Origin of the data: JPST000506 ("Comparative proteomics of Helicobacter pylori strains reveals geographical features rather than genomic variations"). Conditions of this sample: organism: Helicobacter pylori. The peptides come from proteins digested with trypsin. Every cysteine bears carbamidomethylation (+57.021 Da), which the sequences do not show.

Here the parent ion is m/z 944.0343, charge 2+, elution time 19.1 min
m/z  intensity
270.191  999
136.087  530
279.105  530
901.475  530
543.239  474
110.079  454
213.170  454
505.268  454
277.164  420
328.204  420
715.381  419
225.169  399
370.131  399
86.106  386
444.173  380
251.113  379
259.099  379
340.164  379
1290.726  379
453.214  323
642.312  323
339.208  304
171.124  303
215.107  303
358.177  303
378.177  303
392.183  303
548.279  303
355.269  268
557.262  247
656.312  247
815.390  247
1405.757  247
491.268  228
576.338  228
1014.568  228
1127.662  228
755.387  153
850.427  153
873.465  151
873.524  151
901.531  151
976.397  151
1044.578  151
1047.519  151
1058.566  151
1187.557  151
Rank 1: IGVIVDYLIGQEEVVIK [high]
Elemental formula: C88H147N19O26
Bond coverage: 6 of 16
Organism: Helicobacter pylori
Order taken from the database: I1-V3, I4-V5, G10-K17
Peak annotations:
270.191	b3+
901.475	y8+
1290.726	y11+
1405.757	y12+
1014.568	y9+
1127.662	y10+
873.524	b8+